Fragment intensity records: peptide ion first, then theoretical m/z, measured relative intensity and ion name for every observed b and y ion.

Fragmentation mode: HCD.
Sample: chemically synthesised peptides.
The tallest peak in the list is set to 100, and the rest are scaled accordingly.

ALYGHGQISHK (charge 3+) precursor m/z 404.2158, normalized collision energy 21
147.113=1 <y1+>
185.128=10 <b2+>
371.204=1 <y3+>
403.717=10 <y7++>
432.228=10 <y8++>
513.759=100 <y9++>
570.301=12 <y10++>
669.368=3 <y6+>

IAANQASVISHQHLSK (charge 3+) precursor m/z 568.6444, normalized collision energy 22
185.128=22 <b2+>
234.145=1 <y2+>
256.166=4 <b3+>
418.722=1 <y7++>
475.264=2 <y8++>
568.315=45 <y10++>
603.833=10 <y11++>
612.346=1 <y5+>
667.862=7 <y12++>
724.884=20 <y13++>
760.402=100 <y14++>
795.921=53 <y15++>
836.437=2 <y7+>
949.521=1 <y8+>

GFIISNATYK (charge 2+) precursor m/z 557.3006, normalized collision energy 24
147.113=2 <y1+>
205.097=33 <b2+>
310.176=3 <y2+>
318.181=51 <b3+>
398.714=2 <y7++>
411.224=3 <y3+>
431.265=6 <b4+>
455.256=23 <y8++>
482.261=2 <y4+>
518.297=2 <b5+>
596.304=11 <y5+>
683.336=87 <y6+>
796.420=100 <y7+>
909.504=33 <y8+>

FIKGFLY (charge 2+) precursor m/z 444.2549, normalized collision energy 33
182.081=100 <y1+>
261.160=12 <b2+>
295.165=8 <y2+>
389.255=3 <b3+>
446.276=57 <b4+>
593.345=35 <b5+>
627.350=34 <y5+>
706.429=14 <b6+>
740.434=8 <y6+>